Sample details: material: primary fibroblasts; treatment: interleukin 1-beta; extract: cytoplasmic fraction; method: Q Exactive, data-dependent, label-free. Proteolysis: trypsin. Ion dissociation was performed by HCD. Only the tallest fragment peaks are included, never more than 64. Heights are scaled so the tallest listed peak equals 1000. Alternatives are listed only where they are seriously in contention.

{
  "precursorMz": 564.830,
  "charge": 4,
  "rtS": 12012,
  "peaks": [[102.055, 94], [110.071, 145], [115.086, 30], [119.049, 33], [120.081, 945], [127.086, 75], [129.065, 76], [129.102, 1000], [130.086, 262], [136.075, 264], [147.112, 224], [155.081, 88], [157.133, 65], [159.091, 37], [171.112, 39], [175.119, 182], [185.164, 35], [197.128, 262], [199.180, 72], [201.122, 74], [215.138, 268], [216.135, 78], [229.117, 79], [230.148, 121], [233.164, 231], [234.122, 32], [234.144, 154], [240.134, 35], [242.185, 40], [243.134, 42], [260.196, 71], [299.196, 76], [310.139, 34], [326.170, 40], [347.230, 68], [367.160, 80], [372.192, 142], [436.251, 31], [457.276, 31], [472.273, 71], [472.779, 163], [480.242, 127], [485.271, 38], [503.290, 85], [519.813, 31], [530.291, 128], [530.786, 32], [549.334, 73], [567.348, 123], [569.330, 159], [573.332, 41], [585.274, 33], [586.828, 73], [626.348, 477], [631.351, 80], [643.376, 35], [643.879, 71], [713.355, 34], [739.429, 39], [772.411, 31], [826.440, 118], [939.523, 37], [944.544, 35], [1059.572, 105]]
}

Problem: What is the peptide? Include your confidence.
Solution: ELTKLKEELIDAIRQELSK
Conf.: 90%
Runners-up: none in contention

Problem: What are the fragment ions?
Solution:
a1: 102.06
y1-H2O: 129.10
y1-NH3: 130.09
y1: 147.11
a2: 215.14
y2-H2O: 216.14
y2: 234.14
b2: 243.13
b3-H2O: 326.17
y3: 347.23
b4: 472.27
y8^2+: 472.78
y9^2+: 530.29
b5-H2O: 567.35
y10^2+: 586.83
y11^2+: 643.38
y13^2+: 772.41
y8: 944.54
y9: 1059.57

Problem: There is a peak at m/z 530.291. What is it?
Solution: m/z 530.291 is due to y9^2+, that is, the last 9 residues (DAIRQELSK), charge 2+.

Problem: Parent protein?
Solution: Protein enabled homolog (ENAH, Q8N8S7), residues 569 to 587.

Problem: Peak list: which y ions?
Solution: y1, y2, y3, y8, y9, y10, y11 and y13.